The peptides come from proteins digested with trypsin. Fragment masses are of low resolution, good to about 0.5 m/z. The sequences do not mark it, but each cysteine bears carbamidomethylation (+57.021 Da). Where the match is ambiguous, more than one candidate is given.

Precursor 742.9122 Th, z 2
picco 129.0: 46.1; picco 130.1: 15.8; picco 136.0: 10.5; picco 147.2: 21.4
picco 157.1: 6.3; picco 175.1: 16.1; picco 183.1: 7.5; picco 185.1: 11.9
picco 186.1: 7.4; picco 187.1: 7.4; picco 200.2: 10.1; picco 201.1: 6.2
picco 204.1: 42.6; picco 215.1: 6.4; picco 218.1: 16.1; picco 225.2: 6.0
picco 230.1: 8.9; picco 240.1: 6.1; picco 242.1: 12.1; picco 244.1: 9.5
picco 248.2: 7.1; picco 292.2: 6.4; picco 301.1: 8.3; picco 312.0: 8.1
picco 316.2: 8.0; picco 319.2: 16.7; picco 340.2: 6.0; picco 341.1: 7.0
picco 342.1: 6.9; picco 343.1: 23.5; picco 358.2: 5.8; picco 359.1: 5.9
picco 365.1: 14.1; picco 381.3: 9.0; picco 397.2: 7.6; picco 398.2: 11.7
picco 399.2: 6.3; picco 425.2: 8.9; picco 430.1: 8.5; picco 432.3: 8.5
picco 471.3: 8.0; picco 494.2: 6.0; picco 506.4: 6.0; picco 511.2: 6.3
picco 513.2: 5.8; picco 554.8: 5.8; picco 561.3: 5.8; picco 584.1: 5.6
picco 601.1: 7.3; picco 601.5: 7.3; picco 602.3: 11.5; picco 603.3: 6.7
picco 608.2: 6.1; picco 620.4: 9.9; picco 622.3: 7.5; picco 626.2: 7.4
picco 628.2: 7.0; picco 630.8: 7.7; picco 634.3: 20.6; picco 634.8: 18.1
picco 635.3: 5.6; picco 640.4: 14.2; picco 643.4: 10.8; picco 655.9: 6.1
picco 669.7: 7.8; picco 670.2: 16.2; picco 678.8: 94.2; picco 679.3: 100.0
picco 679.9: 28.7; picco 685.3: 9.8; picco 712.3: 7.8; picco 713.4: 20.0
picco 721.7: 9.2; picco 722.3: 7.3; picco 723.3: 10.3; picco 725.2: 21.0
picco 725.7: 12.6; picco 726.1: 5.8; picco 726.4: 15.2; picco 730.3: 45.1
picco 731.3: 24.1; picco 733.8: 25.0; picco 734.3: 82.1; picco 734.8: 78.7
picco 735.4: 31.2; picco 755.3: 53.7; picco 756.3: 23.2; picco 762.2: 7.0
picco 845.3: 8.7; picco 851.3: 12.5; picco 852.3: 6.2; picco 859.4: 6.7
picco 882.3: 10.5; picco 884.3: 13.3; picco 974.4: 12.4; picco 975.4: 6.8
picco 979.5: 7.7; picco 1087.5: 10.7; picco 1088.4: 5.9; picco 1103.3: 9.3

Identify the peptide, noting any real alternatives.
#1 LQRLEDELNRAK, 99%

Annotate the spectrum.
734.3	precursor-H2O(2+)
734.8	precursor-NH3(2+)
755.3	b6
129.0	y1-H2O
730.3	y6
731.3	y6 13C
756.3	b6 13C
147.2	y1
713.4	y6-NH3
218.1	y2
640.4	b5
884.3	b7
974.4	y8
242.1	b2
398.2	b3
1087.5	y9
200.2	y2-H2O
381.3	b3-NH3
845.3	y7
471.3	y4-NH3
712.3	y6-H2O
979.5	b8-H2O
601.5	y5
975.4	y8 13C
511.2	b4
225.2	b2-NH3
494.2	b4-NH3
1088.4	y9 13C

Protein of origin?
Desmoplakin (DSP, P15924), residues 1829 to 1840.

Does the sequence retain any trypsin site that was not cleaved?
Count: 2. Location: after R3 and R10.

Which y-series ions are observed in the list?
y1, y2, y5, y6, y7, y8 and y9.

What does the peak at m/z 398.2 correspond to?
The peak at m/z 398.2 is b3: the first 3 residues (LQR), charge 1+.